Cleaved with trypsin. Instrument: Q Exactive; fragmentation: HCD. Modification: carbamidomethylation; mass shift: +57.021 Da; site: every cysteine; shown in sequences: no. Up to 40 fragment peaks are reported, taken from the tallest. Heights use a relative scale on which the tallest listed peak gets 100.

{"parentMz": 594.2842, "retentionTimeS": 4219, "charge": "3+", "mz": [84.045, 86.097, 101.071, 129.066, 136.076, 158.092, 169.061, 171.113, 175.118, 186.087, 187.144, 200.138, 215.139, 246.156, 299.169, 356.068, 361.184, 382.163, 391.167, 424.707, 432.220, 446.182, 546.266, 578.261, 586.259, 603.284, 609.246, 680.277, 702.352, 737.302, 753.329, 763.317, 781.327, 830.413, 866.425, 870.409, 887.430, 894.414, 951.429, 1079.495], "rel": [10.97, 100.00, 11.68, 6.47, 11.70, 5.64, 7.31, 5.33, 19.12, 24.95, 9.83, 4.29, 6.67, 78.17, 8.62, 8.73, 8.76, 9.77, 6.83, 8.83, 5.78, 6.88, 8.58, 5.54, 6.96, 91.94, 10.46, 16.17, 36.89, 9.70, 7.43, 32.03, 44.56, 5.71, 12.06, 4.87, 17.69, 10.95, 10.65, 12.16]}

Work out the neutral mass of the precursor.
Multiplying (m/z − 1.00728) by 3 gives a neutral mass of 1779.831 Da.

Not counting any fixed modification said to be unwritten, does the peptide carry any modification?
No.

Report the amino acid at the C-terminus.
Residue: arginine (R).

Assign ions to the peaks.
84.045,imm E-H2O
86.097,imm L/I
101.071,imm Q
136.076,imm Y
158.092,y1-NH3
171.113,IG internal
175.118,y1
186.087,GQ internal
187.144,TI-CO internal
215.139,TI internal
246.156,y2
299.169,IGQ internal
361.184,y3
382.163,b6-H2O 2+
391.167,b6 2+
432.220,y4
446.182,b3
546.266,y5
586.259,y6-NH3
603.284,y6
609.246,b4
680.277,b5
702.352,y7
753.329,a6
763.317,b6-H2O
781.327,b6
830.413,y8
870.409,y9-NH3
887.430,y9
894.414,b7
951.429,b8
1079.495,b9

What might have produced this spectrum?
RECYATIGQVGNADAR [0.99]

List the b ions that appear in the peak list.
b3, b4, b5, b6, b7, b8 and b9.

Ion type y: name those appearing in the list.
y1, y2, y3, y4, y5, y6, y7, y8 and y9.